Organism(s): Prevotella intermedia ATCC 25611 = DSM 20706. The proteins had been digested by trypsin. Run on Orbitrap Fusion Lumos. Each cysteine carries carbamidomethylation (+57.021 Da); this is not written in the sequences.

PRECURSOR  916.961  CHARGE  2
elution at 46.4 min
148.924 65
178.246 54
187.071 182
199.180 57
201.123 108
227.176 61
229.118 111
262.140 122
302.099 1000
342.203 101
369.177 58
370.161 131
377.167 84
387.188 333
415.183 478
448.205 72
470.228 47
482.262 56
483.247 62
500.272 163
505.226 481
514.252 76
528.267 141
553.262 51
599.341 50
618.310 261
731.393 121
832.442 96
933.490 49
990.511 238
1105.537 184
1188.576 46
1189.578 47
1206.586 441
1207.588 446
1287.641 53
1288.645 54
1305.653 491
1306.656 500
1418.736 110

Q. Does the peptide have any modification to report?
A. No, none to report.

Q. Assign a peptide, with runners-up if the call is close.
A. GEDLIVTDGTTLLGADDK
Probability: 99%

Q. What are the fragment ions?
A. 302.099 -> b3+ | 1306.656 -> y13+ isotope | 1305.653 -> y13+ | 505.226 -> y5+ | 415.183 -> b4+ | 1207.588 -> y12+ isotope | 1206.586 -> y12+ | 387.188 -> a4+ | 618.310 -> y6+ | 990.511 -> y10+ | 1105.537 -> y11+ | 187.071 -> b2+ | 500.272 -> a5+ | 528.267 -> b5+ | 262.140 -> y2+ | 731.393 -> y7+ | 229.118 -> int. DL | 1418.736 -> y14+ | 201.123 -> int. VT | 342.203 -> int. DLI | 832.442 -> y8+ | 377.167 -> y3+ | 448.205 -> y4+ | 227.176 -> int. LI | 199.180 -> int. LI-CO | 1288.645 -> y13-H2O+ isotope | 1287.641 -> y13-H2O+ | 933.490 -> y9+ | 1189.578 -> y12-H2O+ isotope | 1188.576 -> y12-H2O+

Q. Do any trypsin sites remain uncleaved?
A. No site was missed.

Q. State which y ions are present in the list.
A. y2, y3, y4, y5, y6, y7, y8, y9, y10, y11, y12, y13 and y14.

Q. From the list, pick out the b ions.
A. b2, b3, b4 and b5.

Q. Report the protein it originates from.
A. Peptidase T (pepT, A0A2A6EH26), residues 123 to 140.